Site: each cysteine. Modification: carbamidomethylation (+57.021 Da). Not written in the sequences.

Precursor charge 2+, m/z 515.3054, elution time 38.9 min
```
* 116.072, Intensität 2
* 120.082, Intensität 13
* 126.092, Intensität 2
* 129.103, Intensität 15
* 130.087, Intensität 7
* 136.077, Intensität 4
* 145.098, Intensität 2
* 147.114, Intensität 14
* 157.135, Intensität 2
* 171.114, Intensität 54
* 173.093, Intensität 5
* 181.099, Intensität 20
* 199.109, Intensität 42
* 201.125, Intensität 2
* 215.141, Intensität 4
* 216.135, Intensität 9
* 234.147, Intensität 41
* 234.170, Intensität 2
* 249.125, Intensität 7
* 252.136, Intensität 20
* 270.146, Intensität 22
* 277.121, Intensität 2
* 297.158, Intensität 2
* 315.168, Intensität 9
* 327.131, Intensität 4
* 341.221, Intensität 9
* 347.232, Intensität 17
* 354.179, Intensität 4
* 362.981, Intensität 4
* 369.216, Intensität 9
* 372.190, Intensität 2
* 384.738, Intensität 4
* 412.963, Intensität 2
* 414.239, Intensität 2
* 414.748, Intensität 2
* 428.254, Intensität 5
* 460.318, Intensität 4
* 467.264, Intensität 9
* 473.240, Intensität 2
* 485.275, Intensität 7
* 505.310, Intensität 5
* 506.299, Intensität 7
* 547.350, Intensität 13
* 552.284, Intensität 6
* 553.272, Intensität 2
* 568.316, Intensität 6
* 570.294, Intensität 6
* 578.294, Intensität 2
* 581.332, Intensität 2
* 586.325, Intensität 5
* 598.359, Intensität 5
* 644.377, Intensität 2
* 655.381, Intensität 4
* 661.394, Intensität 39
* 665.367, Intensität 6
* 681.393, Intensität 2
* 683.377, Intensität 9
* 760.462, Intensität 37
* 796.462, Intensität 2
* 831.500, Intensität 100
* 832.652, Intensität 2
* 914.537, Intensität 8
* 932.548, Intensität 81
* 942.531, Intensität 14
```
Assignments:
y1 +K: 147.114
y2 +S: 234.147
y3 +I: 347.232
y4 +L: 460.318
y5 +S: 547.350
y6 +N: 661.394
y7 +V: 760.462
y8 +A: 831.500
y9 +T: 932.548
b2 +PT: 199.109
b3 +A: 270.146
b4 +V: 369.216
b6 +NS: 570.294
b7 +L: 683.377
b8 +I: 796.462
y1-H2O: 129.103
y1-NH3: 130.087
y2-H2O: 216.135
y9-H2O: 914.537
b2-H2O: 181.099
b3-H2O: 252.136
b6-H2O: 552.284
b6-NH3: 553.272
b7-H2O: 665.367
a2: 171.114
a4: 341.221
a7: 655.381
parent-H2O^2: 506.299
TA-CO internal: 145.098
TA internal: 173.093
SL internal: 201.125
NSL-H2O internal: 297.158
NSL internal: 315.168
AVNS internal: 372.190
VNSL internal: 414.239
NSLI internal: 428.254
Call: PTAVNSLISK [99%]
Modifications: none; Molecular formula: C45H80N12O15; Error: +9.4 ppm; Backbone bonds with an ion: 9 of 9; Species: Homo sapiens; Precursor neutral mass: 1028.596 Da; Residues the ladder does not order: none

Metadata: Source species: Homo sapiens. Digestion protease: trypsin. Fragmentation used: HCD.